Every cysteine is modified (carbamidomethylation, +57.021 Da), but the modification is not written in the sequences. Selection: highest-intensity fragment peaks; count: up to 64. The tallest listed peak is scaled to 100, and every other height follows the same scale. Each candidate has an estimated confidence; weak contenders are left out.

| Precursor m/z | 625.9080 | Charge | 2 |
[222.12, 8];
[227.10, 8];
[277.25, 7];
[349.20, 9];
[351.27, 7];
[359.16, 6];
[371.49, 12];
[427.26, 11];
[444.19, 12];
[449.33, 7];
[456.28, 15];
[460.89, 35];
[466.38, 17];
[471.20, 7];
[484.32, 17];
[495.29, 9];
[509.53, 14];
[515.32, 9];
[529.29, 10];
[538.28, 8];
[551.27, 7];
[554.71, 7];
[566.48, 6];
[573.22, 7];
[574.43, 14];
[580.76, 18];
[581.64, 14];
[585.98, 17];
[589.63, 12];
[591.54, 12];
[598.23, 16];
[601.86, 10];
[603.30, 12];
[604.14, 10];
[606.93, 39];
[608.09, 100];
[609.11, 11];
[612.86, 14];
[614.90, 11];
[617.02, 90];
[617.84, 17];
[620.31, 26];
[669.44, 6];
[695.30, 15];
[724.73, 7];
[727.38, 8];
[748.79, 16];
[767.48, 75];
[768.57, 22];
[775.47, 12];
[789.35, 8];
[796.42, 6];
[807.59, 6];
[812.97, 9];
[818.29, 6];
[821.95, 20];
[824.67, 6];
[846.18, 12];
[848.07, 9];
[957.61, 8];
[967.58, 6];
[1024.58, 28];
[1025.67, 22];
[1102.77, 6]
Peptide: LIGSLPIIPSIK
Assignment confidence: 99%
Modified residues: none
Error: +0.4 ppm
Intensity explained: 33%
Bonds covered: 4 of 11
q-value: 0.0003
Source protein: Protein kinase domain-containing protein (KP509_19G015100, A0A8T2SLP7)
Organism: Ceratopteris richardii
Precursor neutral mass: 1249.801 Da
Identified fragments: p-H2O(2+) 617.02, y7 767.48, y10 1024.58, y7 iso1 768.57, y10 iso1 1025.67, b5-H2O 466.38, b5 484.32, a5 456.28, y4 444.19, y4-NH3 427.26, b2 227.10, b8-H2O 789.35, b8 807.59, y9 967.58

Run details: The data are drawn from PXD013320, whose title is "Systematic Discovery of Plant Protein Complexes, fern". Sample origin: Ceratopteris richardii. Sample details: run type: fraction series; material: frond extract; extract: native extract, size exclusion chromatography. Enzyme used for proteolysis: trypsin. MS instrument: Orbitrap Fusion. Fragment tolerance: 0.5 m/z.